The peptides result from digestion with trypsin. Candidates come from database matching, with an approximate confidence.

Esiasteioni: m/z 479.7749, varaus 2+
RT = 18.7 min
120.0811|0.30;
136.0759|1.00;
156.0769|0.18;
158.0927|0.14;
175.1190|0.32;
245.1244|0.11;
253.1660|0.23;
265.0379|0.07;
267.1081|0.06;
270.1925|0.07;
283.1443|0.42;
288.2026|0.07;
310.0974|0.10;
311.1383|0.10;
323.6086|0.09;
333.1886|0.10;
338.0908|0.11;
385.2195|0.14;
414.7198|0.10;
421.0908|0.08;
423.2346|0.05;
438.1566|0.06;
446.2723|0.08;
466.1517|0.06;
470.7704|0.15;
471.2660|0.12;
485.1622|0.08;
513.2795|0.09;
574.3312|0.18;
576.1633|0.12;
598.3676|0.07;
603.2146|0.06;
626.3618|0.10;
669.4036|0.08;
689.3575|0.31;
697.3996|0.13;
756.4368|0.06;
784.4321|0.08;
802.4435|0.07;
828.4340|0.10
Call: LRDQLASR
Est. probability: 99%
Calculated mass: 957.5356 Da; Cleavages seen: 7 of 7; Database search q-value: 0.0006; From protein: ubiquitinyl hydrolase 1 (PTSG_09392, F2UMH7); Position in protein: 3117-3124; Residues the ladder does not order: none
Marked peaks: 175.1190 = y1 | 333.1886 = y3 | 446.2723 = y4 | 574.3312 = y5 | 689.3575 = y6 | 423.2346 = y7 2+ | 270.1925 = b2 | 385.2195 = b3 | 513.2795 = b4 | 626.3618 = b5 | 697.3996 = b6 | 784.4321 = b7 | 158.0927 = y1-NH3 | 245.1244 = y2-NH3 | 828.4340 = y7-NH3 | 414.7198 = y7-NH3 2+ | 253.1660 = b2-NH3 | 598.3676 = a5 | 669.4036 = a6 | 756.4368 = a7 | 470.7704 = precursor-H2O 2+ | 471.2660 = precursor-NH3 2+